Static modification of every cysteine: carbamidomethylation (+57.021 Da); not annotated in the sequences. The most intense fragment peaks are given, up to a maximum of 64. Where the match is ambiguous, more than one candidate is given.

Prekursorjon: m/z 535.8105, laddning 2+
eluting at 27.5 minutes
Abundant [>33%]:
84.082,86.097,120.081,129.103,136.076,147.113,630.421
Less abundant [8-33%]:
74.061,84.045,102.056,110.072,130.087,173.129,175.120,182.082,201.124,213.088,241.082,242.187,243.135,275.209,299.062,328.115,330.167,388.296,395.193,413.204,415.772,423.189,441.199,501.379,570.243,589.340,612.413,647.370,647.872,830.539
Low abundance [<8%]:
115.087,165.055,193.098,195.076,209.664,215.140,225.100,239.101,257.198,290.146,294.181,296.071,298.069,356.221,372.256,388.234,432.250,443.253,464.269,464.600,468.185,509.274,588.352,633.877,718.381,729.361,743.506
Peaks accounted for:
y1 +K	147.113
y2 +K	275.209
y3 +I	388.296
y4 +L	501.379
y5 +E	630.421
y6 +L	743.506
y6(2+)	372.256
y7 +S	830.539
y7(2+)	415.772
b2 +[Gln->pyro-Glu]-QE	241.082
b3 +S	328.115
b4 +L	441.199
b5 +E	570.243
y1-18	129.103
y1-17	130.087
y2-18	257.198
y5-18	612.413
b4-18	423.189
a1	84.045
a2	213.088
a4	413.204
internal-SL-28	173.129
internal-SL	201.124
internal-LE-28	215.140
internal-IK	242.187
internal-LE	243.135
internal-ESL	330.167
internal-LEL	356.221
internal-SLEL	443.253
imm K-17	84.082
imm L/I	86.097
imm E	102.056
Suggested sequence: [Gln->pyro-Glu]-QESLELIKK (99%)
PTMs: cyclisation to pyroglutamate on the N-terminus
Chemical formula: C48H83N11O16
Monoisotopic mass: 1069.6019 Da
Share of listed intensity explained: 67%
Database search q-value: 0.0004
Neutral mass: 1069.606 Da
Stretches of unproven order: Q1-E2

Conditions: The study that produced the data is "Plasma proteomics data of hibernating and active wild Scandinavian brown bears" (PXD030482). This one is from Ursus arctos arctos. Experimental condition: material: blood plasma (EDTA); extract: 50K MWCO filter permeate. The digest was prepared with trypsin. Fragmentation: HCD; instrument: Q Exactive HF.